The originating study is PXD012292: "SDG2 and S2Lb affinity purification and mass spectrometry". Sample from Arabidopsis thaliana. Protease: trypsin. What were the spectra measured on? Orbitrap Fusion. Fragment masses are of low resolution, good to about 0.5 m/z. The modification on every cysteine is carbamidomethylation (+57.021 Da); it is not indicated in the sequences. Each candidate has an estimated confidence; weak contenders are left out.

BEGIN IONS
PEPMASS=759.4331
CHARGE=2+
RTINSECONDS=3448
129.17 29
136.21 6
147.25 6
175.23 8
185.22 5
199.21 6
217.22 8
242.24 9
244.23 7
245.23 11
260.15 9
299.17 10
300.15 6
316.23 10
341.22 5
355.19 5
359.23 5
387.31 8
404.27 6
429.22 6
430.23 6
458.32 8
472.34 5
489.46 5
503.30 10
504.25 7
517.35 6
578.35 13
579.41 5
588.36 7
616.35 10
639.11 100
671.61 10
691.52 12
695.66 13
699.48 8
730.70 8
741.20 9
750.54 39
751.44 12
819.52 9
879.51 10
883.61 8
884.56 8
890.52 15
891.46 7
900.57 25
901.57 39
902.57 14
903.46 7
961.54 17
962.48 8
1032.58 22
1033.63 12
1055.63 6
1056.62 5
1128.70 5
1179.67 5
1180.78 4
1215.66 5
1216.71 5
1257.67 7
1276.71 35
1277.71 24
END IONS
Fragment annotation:
m/z 175.23: y1 +R
m/z 578.35: y5
m/z 691.52: y6 +I
m/z 819.52: y7 +Q
m/z 890.52: y8 +A
m/z 961.54: y9 +A
m/z 1032.58: y10 +A
m/z 1276.71: y12 +PF
m/z 639.11: y12(2+)
m/z 695.66: y13(2+) +L
m/z 242.24: b2 +KL
m/z 699.48: b7
m/z 503.30: y4-18
m/z 458.32: a4
m/z 750.54: precursor-18(2+)
m/z 579.41: y5 isotope
m/z 891.46: y8 isotope
m/z 962.48: y9 isotope
m/z 1033.63: y10 isotope
m/z 1277.71: y12 isotope
Ranked matches:
  KLPFAAAQIGQAFR (99%)
Modified residues: none | Elemental formula: C71H112N20O17 | Error: +0.1 ppm | Bonds covered: 9 of 13